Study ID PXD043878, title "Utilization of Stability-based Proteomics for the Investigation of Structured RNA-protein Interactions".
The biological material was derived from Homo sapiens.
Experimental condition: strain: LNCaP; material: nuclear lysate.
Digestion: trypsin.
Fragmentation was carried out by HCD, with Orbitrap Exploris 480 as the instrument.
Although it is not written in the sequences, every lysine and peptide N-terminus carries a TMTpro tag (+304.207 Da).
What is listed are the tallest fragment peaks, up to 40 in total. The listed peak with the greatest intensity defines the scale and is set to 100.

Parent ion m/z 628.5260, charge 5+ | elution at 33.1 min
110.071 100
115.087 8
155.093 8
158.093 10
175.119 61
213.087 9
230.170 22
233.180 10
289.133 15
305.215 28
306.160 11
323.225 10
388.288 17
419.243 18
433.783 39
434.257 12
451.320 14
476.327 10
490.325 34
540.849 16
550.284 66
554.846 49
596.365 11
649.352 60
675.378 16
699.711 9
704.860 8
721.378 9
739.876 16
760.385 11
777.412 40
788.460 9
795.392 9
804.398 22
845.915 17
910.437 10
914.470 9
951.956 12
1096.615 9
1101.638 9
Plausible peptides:
  EKLEM[Oxidation]EM[Oxidation]EAARHEHQVMLMR (99%)
Elemental formula: C119[13C]14H222N34[15N]4O40S4 | Calculated mass: 3137.5739 Da | Share of listed intensity explained: 72% | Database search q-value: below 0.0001 | Species: Homo sapiens | Measured neutral mass: 3137.594 Da
Ion assignments:
mz,ion
110.071,immonium H
550.284,y4
175.119,y1
649.352,y5
554.846,b4²⁺
777.412,y6
433.783,b2²⁺
490.325,b3²⁺
305.215,tag ion
804.398,y13²⁺
419.243,y3
739.876,y12²⁺
289.133,y2-NH3
434.257,b1
760.385,y6-NH3
306.160,y2
158.093,y1-NH3
914.470,y7
795.392,y13-H2O²⁺